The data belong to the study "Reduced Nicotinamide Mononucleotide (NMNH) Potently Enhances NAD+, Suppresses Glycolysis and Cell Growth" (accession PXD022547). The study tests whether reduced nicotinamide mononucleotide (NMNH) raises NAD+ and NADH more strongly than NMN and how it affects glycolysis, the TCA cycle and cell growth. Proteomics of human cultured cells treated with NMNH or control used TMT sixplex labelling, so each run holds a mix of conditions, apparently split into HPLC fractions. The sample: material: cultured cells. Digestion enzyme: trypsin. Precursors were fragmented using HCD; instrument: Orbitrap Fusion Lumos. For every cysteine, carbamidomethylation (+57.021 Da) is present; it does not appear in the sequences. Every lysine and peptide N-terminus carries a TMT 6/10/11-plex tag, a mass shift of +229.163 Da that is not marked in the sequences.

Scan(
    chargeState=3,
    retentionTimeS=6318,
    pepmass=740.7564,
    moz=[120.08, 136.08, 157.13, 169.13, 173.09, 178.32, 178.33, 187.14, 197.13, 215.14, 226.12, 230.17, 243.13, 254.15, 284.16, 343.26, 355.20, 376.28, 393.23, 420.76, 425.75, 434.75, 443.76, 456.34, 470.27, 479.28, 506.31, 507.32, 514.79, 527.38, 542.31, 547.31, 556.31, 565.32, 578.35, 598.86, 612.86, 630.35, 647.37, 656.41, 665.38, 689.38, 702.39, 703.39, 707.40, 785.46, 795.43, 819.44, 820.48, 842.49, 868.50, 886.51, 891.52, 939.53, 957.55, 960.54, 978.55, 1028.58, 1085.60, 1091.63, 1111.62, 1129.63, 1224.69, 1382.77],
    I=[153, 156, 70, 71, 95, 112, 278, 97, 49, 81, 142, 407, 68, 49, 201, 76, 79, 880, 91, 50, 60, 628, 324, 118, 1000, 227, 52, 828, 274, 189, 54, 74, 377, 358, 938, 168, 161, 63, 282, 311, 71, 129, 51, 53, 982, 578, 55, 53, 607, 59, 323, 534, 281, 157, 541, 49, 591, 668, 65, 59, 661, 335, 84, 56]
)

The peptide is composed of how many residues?
Residues: 17.

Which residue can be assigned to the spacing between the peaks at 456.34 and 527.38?
The residue mass of alanine (A) is 71.04, which matches the gap of 71.04.

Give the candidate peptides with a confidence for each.
LLAEETAATISAIEAMK [0.99]

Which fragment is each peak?
707.40: y4
578.35: y3
376.28: y1
507.32: y2
1028.58: b8
1111.62: b9-H2O
820.48: y5
978.55: y7
785.46: b5
957.55: b7
886.51: b6
230.17: intact tag
1129.63: b9
868.50: b6-H2O
656.41: b4
891.52: y6
527.38: b3
939.53: b7-H2O
689.38: y4-H2O
456.34: b2
187.14: int. TI-CO
173.09: int. TA
1224.69: b10-H2O
215.14: int. TI
343.26: b1
243.13: int. IE
1091.63: y8
1382.77: b12-H2O
960.54: y7-H2O
197.13: int. TI-H2O

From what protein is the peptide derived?
Myosin phosphatase Rho-interacting protein (MPRIP, Q6WCQ1), residues 760 to 776.

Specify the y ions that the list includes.
y1, y2, y3, y4, y5, y6, y7 and y8.